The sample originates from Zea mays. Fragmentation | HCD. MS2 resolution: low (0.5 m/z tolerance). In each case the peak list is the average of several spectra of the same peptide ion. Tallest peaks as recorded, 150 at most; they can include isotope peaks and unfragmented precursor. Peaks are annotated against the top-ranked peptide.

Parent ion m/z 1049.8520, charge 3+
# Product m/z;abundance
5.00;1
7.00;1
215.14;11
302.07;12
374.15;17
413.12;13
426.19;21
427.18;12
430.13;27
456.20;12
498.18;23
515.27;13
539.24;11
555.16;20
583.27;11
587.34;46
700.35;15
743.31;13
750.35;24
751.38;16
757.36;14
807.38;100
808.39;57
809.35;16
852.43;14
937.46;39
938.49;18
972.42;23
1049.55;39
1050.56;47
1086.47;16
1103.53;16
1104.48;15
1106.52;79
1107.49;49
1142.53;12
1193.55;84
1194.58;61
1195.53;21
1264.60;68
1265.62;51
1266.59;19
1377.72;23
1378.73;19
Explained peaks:
374.15 y3 +QAR
587.34 y5 +VN
750.35 y6 +Y
807.38 y7 +G
1106.52 y10 +GLE
1193.55 y11 +S
1264.60 y12 +A
1377.72 y13 +L
302.07 b2 +WD
430.13 b3 +Q
743.31 b6 +LSL
972.42 b9 +SAA
1103.53 b10 +M
700.35 b14(2+)
413.12 b3-NH3
1086.47 b10-NH3
1142.53 b11-H2O
515.27 a4
808.39 y7+i
1107.49 y10+i
1194.58 y11+i
1265.62 y12+i
1378.73 y13+i
Peptide: WDQLSLSAAMGPAAEELLASGLEGYVNQAR
Confidence: 90%
Modifications: none
Chemical formula: C137H215N37O46S
Monoisotopic mass: 3146.5343 Da
Explained intensity: 69%
Backbone bonds with an ion: 14 of 29